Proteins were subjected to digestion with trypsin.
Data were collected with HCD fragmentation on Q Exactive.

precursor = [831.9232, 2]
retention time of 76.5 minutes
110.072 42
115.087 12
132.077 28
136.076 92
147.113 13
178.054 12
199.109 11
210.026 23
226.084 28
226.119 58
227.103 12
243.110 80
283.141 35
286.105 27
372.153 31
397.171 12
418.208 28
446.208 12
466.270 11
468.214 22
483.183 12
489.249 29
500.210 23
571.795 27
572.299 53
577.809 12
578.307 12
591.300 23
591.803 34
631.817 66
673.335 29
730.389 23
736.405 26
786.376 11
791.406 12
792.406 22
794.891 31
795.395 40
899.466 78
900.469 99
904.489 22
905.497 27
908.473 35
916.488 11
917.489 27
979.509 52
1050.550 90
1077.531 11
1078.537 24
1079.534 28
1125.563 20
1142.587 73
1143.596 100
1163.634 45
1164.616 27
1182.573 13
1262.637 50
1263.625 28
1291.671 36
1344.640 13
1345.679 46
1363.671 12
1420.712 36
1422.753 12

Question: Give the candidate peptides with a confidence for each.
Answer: NQEQLAAELAEFTAK
Assignment confidence: 0.98

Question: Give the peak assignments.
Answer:
ion	m/z
y1	147.113
b2-NH3	226.084
b2	243.110
b3	372.153
y4	466.270
b4-NH3	483.183
b4	500.210
y8	908.473
y9	979.509
y10	1050.550
y11	1163.634
y12	1291.671
b12	1344.640
y13	1420.712

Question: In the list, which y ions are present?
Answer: y1, y4, y8, y9, y10, y11, y12 and y13.

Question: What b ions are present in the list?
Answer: b2, b3, b4 and b12.

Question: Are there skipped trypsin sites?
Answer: No site was missed.